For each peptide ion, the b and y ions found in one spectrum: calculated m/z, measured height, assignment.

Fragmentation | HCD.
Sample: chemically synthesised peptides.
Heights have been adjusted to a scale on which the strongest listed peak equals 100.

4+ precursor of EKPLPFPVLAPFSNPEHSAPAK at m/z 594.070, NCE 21
147.113	2	y1
258.145	2	b2
356.705	3	b6 2+
405.231	11	b7 2+
427.879	24	y12 3+
451.558	6	y13 3+
454.766	9	b8 2+
468.282	3	b4
489.253	3	y14 3+
511.308	10	b9 2+
546.826	20	b10 2+
554.626	34	y16 3+
592.788	2	y11 2+
641.315	100	y12 2+
676.833	27	y13 2+
706.046	2	y20 3+
712.403	14	b6
733.375	32	y14 2+
782.910	9	y15 2+
831.436	14	y16 2+
908.524	7	b8
1021.608	2	b9
1092.645	4	b10

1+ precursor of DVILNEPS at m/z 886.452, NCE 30
106.050	7	y1
203.103	63	y2
215.103	47	b2
328.187	100	b3
441.271	20	b4
555.314	8	b5
684.356	36	b6
771.425	41	y7
781.409	4	b7

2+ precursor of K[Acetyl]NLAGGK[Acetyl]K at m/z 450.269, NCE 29
147.113	13	y1
285.156	79	b2
317.218	14	y2
374.240	10	y3
398.240	33	b3
431.261	65	y4
469.277	7	b4
502.298	100	y5
583.320	3	b6
615.382	74	y6
729.425	46	y7
753.425	1	b7

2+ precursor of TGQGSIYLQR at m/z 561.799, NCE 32
159.076	16	b2
175.119	12	y1
287.135	8	b3
303.178	14	y2
344.156	5	b4
416.262	23	y3
431.188	1	b5
579.325	56	y4
692.409	25	y5
779.441	27	y6
836.462	100	y7
948.479	1	b9
964.521	8	y8
1021.543	6	y9

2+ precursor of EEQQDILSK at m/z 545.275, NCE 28
147.113	23	y1
234.145	100	y2
259.092	16	b2
347.229	93	y3
352.203	2	y6 2+
416.232	37	y7 2+
460.313	27	y4
480.753	2	y8 2+
575.340	73	y5
630.237	2	b5
703.398	76	y6
831.457	47	y7

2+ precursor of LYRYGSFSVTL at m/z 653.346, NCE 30
132.102	18	y1
233.150	100	y2
277.155	1	b2
332.218	2	y3
433.256	6	b3
444.224	2	b7 2+
487.740	9	b8 2+
537.274	2	b9 2+
587.798	20	b10 2+
596.319	3	b4
596.803	2	y10 2+
653.350	20	y6
740.373	6	b6
887.441	16	b7
974.473	45	b8
1029.536	3	y9
1073.542	53	b9
1174.589	8	b10
1192.600	1	y10